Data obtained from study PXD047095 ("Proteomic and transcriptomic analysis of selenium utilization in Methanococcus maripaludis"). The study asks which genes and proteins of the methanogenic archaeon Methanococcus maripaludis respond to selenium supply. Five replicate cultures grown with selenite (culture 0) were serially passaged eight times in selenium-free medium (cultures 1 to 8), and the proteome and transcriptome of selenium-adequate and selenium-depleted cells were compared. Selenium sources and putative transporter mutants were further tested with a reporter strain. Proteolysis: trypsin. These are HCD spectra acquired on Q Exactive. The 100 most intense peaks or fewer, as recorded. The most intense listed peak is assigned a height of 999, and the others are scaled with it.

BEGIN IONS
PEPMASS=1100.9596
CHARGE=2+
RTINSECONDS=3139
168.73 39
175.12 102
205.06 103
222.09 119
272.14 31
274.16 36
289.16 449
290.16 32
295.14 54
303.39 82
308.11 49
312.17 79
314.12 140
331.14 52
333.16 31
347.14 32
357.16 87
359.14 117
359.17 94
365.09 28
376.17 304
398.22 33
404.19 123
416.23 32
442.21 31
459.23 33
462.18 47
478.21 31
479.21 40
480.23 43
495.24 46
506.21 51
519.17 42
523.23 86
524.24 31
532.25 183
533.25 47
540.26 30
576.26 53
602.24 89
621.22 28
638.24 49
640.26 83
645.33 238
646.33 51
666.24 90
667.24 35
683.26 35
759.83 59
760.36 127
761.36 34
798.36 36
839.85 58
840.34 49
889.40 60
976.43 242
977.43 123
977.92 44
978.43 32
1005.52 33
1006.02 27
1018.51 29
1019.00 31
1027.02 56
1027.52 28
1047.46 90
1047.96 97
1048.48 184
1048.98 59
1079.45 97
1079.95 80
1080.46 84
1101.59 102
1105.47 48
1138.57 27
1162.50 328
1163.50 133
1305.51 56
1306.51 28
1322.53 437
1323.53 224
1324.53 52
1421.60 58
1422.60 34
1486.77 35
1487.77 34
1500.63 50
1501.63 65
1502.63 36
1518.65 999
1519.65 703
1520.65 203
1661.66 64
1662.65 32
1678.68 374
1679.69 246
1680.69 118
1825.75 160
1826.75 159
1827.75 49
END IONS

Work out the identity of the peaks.
175.12 -> y1 +R, 289.16 -> y2 +N, 404.19 -> y3 +D, 532.25 -> y4 +Q, 645.33 -> y5 +I, 760.36 -> y6 +D, 889.40 -> y7 +E, 976.43 -> y8 +S, 1105.47 -> y9 +E, 1162.50 -> y10 +G, 1322.53 -> y11 +C[+57.0215], 1421.60 -> y12 +V, 1518.65 -> y13 +P, 759.83 -> y13(2+), 1678.68 -> y14 +C[+57.0215], 839.85 -> y14(2+), 1825.75 -> y15 +F, 205.06 -> b2 +GM[+15.9949], 376.17 -> b3 +K[+43.0058], 523.23 -> b4 +F, 683.26 -> b5 +C[+57.0215], 272.14 -> y2-17, 1305.51 -> y11-17, 1500.63 -> y13-18, 1501.63 -> y13-17, 1661.66 -> y14-17, 312.17 -> b3-64, 359.14 -> b3-17, 459.23 -> b4-64, 506.21 -> b4-17, 666.24 -> b5-17, 495.24 -> a4, 308.11 -> internal FC[+57.0215], 357.16 -> internal C[+57.0215]PV, 479.21 -> internal K[+43.0058]FC[+57.0215], 576.26 -> internal K[+43.0058]FC[+57.0215]P, 290.16 -> y2+i, 524.24 -> b4+i, 533.25 -> y4+i, 646.33 -> y5+i, 667.24 -> b5-17+i, 761.36 -> y6+i, 840.34 -> y14(2+)+i, 977.43 -> y8+i, 978.43 -> y8+2i, 1163.50 -> y10+i, 1306.51 -> y11-17+i, 1323.53 -> y11+i, 1324.53 -> y11+2i, 1422.60 -> y12+i, 1502.63 -> y13-17+i, 1519.65 -> y13+i, 1520.65 -> y13+2i, 1679.69 -> y14+i, 1680.69 -> y14+2i, 1826.75 -> y15+i, 1827.75 -> y15+2i

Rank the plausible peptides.
* GM[+15.9949]K[+43.0058]FC[+57.0215]PVC[+57.0215]GESEDIQDNR 0.90

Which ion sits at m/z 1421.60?
The annotation at m/z 1421.60 is y12, which stands for the last 12 residues (VCGESEDIQDNR), charge 1+.

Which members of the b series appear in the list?
b2, b3, b4 and b5.